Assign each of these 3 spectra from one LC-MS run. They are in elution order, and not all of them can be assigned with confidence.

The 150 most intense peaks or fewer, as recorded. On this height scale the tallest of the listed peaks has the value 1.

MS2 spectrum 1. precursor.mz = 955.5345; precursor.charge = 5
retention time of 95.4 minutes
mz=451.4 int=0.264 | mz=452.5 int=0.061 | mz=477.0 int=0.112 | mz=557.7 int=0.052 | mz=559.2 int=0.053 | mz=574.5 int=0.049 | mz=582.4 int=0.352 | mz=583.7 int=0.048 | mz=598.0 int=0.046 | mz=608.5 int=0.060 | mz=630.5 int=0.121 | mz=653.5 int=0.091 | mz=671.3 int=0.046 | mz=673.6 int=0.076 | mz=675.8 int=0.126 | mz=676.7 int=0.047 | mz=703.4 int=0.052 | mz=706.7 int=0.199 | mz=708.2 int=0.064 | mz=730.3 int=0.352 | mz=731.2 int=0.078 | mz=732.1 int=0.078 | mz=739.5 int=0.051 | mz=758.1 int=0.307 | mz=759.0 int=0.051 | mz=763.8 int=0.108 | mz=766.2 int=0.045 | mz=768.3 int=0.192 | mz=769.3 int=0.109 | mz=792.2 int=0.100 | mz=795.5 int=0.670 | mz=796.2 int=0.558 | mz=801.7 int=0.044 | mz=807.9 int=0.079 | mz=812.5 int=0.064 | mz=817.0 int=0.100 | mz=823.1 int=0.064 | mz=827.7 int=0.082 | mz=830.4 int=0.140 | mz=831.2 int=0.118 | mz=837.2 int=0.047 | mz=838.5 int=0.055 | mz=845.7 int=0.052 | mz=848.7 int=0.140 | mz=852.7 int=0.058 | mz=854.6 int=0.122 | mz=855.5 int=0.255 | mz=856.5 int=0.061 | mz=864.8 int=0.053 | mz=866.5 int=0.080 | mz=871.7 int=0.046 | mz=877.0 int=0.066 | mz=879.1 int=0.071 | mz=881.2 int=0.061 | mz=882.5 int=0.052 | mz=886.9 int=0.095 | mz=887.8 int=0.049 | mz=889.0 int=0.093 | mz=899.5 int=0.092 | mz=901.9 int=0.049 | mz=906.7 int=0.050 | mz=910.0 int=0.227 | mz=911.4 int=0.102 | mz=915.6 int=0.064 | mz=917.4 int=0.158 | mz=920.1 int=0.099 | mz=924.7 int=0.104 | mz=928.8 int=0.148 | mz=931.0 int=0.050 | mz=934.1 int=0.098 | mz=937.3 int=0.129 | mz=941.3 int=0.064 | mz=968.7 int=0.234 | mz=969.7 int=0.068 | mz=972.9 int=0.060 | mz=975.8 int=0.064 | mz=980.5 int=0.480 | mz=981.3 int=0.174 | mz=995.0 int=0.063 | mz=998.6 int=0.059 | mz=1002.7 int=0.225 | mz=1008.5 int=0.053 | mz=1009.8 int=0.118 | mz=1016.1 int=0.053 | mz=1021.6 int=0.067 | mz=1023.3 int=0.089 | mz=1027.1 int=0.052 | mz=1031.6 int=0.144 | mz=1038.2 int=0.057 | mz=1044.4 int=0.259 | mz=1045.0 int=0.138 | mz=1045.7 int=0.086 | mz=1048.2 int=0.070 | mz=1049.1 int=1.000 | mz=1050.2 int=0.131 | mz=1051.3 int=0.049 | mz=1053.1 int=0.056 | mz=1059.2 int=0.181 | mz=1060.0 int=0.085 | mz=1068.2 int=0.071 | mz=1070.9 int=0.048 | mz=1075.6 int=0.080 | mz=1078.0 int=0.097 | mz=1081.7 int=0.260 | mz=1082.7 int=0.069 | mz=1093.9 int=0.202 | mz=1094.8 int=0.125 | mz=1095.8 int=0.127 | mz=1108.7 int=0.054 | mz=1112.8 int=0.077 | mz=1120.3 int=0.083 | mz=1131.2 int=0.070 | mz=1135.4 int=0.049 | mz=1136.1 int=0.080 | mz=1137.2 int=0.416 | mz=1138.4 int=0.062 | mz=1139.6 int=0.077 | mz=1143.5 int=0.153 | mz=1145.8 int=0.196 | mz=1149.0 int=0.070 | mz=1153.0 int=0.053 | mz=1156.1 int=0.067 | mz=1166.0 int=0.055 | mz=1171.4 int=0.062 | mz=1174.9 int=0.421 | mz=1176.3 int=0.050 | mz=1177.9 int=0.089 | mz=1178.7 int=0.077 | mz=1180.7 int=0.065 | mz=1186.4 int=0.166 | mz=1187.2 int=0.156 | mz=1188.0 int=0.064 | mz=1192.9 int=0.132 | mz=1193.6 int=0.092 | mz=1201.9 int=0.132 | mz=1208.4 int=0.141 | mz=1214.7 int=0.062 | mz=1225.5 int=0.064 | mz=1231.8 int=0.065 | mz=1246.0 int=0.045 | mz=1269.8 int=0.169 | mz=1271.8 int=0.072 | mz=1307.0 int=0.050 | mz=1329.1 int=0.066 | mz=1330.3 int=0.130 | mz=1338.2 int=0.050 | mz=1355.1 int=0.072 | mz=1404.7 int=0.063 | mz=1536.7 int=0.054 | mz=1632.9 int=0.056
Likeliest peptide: [+304.2071]-QSK[+304.2071]PVTTPEEIAQVATISAN[+0.9840]GDK[+304.2071]EIGNIISDAMK[+304.2071]
Est. probability: 0.80
Other contenders: [+304.2071]-QSK[+304.2071]PVTTPEEIAQVATISANGDK[+304.2071]EIGN[+0.9840]IISDAMK[+304.2071] (0.10)
The peaks do not settle the modification site.
Species: Homo sapiens
Observed mass: 4772.636 Da
Ions assigned for the leading candidate:
m/z 451.4: y1
m/z 582.4: y2
m/z 653.5: y3
m/z 768.3: y4
m/z 855.5: y5
m/z 1081.7: y7
m/z 477.0: b3²⁺
m/z 1009.8: b13²⁺
m/z 1059.2: b14²⁺
m/z 1201.9: b17²⁺
m/z 1338.2: b20²⁺
m/z 1137.2: b24³⁺
m/z 1174.9: b25³⁺
m/z 838.5: y5-NH3
m/z 1031.6: b4-H2O
m/z 1192.9: b17-H2O²⁺
m/z 924.7: a3
m/z 452.5: y1+i
m/z 769.3: y4+i
m/z 856.5: y5+i
m/z 1082.7: y7+i

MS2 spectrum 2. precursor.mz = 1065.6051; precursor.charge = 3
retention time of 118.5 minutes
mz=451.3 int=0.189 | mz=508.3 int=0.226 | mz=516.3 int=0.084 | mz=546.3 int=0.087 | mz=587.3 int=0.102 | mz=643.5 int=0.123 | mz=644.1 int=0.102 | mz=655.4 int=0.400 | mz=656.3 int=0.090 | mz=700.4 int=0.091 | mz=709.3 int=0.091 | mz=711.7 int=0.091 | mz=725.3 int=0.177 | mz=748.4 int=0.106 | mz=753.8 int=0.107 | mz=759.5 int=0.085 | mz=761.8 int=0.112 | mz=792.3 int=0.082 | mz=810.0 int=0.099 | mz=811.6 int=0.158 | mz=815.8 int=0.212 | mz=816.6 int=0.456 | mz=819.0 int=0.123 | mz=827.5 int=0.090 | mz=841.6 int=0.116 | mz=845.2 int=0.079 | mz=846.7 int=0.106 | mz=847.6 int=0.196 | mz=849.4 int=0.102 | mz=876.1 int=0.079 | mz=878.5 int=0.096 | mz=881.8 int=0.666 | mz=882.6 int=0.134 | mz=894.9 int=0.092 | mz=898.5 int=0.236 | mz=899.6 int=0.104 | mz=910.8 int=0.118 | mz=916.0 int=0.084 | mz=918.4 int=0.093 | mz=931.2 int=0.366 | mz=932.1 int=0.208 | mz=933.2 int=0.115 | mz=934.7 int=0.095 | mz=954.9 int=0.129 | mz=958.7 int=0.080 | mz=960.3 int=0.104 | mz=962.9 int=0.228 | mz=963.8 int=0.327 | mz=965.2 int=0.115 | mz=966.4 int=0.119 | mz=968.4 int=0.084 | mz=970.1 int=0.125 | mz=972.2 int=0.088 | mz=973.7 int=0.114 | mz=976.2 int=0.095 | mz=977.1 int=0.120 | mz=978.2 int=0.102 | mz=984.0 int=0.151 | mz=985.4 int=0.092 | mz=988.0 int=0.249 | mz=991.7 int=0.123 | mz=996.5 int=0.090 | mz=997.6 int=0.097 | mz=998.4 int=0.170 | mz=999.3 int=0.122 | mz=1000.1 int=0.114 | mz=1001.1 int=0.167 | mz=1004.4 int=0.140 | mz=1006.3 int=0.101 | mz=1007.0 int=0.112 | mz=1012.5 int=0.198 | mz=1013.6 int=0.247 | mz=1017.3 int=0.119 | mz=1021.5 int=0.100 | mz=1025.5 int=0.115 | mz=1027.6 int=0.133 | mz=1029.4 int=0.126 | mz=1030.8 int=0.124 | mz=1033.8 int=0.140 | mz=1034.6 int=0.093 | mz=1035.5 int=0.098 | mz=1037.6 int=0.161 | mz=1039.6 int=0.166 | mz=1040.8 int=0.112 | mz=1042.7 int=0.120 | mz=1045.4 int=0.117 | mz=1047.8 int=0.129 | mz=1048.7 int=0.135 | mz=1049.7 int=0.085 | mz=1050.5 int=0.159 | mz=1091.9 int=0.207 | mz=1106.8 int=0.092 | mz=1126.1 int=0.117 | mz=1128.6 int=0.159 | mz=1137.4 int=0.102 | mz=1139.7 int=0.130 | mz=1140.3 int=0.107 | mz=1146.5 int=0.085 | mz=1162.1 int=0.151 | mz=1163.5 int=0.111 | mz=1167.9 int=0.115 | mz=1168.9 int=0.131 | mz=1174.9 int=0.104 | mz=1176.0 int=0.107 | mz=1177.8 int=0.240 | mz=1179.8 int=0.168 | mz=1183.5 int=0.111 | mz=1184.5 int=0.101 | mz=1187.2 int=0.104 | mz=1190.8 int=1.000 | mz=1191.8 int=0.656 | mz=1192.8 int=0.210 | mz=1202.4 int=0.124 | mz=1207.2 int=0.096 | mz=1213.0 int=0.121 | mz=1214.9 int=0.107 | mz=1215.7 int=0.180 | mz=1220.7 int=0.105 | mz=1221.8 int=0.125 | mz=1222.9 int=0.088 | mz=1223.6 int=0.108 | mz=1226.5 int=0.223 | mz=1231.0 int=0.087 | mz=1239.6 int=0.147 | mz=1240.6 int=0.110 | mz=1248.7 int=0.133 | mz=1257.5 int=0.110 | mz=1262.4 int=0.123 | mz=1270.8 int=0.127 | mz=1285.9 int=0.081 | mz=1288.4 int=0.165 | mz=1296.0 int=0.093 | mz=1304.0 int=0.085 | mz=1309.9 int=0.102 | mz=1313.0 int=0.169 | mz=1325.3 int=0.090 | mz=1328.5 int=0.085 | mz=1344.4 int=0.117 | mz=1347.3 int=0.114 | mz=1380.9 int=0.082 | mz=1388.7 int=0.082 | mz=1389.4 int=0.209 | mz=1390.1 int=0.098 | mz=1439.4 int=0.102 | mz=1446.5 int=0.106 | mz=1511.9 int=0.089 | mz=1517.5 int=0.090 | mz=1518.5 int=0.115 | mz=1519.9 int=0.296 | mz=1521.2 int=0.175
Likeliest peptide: [+304.2071]-VLVTGAAGQIAYSLLYSIGN[+0.9840]GSVFGK[+304.2071]
Est. probability: 0.70
Observed mass: 3193.793 Da
Ions assigned:
m/z 451.3: y1
m/z 508.3: y2
m/z 655.4: y3
m/z 841.6: y5
m/z 898.5: y6
m/z 1013.6: y7
m/z 973.7: b8
m/z 881.8: b15²⁺
m/z 1177.8: b21²⁺
m/z 1344.4: b24²⁺
m/z 827.5: b6-H2O
m/z 1140.3: y19²⁺ or b20-H2O²⁺
m/z 1270.8: b23²⁺ or y10
m/z 656.3: y3+i
m/z 899.6: y6+i

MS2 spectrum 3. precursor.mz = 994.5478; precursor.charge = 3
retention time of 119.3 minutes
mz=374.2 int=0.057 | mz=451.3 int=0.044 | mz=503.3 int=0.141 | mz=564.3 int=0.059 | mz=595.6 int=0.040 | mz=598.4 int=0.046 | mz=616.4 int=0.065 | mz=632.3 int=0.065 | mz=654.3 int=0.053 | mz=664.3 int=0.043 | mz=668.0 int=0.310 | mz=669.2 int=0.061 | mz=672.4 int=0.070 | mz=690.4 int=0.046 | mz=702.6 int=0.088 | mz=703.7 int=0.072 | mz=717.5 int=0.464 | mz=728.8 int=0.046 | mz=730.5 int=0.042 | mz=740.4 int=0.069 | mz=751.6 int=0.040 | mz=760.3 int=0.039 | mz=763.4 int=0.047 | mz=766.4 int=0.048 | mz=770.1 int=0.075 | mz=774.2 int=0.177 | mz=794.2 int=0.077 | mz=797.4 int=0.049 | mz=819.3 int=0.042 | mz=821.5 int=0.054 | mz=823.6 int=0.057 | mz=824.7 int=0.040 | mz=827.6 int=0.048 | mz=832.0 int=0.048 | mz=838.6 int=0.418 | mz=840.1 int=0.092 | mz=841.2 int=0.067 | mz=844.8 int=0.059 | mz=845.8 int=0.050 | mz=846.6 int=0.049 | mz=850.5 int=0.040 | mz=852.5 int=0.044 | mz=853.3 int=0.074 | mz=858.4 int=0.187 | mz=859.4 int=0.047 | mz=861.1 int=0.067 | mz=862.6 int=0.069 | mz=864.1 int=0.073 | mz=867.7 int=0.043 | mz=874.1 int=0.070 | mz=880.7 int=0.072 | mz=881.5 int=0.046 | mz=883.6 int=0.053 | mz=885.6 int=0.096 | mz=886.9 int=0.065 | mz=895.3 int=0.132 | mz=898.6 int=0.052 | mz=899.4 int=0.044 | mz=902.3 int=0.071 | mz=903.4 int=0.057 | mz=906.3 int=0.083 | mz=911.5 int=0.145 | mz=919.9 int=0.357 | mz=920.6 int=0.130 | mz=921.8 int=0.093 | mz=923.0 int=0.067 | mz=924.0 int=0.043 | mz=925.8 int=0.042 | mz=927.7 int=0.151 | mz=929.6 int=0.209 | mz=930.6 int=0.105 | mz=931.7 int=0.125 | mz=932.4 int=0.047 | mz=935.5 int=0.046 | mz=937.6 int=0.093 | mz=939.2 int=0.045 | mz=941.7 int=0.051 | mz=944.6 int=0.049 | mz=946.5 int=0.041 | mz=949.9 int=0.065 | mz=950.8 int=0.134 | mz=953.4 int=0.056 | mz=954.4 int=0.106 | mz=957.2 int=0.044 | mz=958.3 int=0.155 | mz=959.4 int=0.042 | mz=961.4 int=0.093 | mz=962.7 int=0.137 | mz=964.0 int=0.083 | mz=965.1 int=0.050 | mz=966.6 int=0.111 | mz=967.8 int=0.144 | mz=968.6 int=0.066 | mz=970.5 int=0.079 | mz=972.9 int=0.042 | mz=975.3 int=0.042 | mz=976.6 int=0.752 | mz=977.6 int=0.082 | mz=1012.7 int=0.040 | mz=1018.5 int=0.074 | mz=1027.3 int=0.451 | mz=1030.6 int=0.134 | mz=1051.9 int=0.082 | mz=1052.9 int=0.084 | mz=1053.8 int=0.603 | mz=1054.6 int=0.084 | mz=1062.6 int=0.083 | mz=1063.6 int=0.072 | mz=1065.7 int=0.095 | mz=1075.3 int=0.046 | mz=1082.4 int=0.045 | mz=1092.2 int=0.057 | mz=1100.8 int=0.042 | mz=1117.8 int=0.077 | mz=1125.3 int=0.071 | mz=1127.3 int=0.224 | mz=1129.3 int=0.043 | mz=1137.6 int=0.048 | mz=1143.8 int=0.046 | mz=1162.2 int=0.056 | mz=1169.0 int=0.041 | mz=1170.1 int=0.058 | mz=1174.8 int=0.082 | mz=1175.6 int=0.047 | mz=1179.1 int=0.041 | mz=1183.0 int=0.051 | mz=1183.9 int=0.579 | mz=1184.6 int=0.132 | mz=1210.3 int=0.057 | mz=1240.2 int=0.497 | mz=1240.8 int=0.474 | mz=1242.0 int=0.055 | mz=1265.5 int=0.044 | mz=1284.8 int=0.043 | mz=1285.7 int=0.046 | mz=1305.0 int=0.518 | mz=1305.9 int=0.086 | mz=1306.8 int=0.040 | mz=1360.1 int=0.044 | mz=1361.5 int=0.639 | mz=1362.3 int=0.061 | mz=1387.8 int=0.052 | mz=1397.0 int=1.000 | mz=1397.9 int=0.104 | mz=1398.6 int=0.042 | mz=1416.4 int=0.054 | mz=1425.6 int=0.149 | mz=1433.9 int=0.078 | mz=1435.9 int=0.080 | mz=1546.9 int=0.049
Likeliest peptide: [+304.2071]-IGVGAPVYMAAVLEYLTAEILELAGN
Est. probability: 0.90
Modified residues: a TMTpro tag on the N-terminus
Chemical formula: C131[13C]7H222N28[15N]2O40S
Explained intensity: 52%
Species: Homo sapiens
Observed mass: 2980.622 Da
Ions assigned:
m/z 374.2: y4
m/z 503.3: y5
m/z 616.4: y6
m/z 858.4: y8
m/z 929.6: y9
m/z 1030.6: y10
m/z 1143.8: y11
m/z 1435.9: y13
m/z 702.6: b5
m/z 898.6: b7
m/z 668.0: b11²⁺
m/z 1433.9: b12
m/z 717.5: b12²⁺
m/z 1546.9: b13
m/z 774.2: b13²⁺
m/z 838.6: b14²⁺
m/z 919.9: b15²⁺
m/z 976.6: b16²⁺
m/z 1027.3: b17²⁺
m/z 1062.6: b18²⁺
m/z 1127.3: b19²⁺
m/z 1183.9: b20²⁺
m/z 1240.2: b21²⁺
m/z 1305.0: b22²⁺
m/z 1361.5: b23²⁺
m/z 1397.0: b24²⁺
m/z 1425.6: b25²⁺
m/z 967.8: b16-H2O²⁺
m/z 1053.8: b18-H2O²⁺
m/z 1174.8: b20-H2O²⁺ or b9-H2O
m/z 859.4: y8+i
m/z 930.6: y9+i

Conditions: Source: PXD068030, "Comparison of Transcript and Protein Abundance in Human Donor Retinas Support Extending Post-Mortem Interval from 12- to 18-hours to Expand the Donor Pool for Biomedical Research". Sample from Homo sapiens. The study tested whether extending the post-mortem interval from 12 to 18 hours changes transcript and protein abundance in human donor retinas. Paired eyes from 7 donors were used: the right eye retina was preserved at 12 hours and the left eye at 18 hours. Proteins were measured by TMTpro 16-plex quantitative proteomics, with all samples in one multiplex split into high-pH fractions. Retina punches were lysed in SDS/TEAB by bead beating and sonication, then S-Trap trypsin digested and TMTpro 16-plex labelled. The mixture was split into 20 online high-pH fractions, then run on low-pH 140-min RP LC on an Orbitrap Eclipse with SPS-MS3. Conditions of this sample: material: retina (macular punch inferior to fovea); mixed in multiplex: post-mortem interval 12 h and 18 h, 7 donors; fraction: high pH fraction 90% acetonitrile. Protease for the digest: trypsin. Fragmentation: CID; instrument: Orbitrap Eclipse. Fragments were measured at unit resolution, so match them within 0.5 m/z.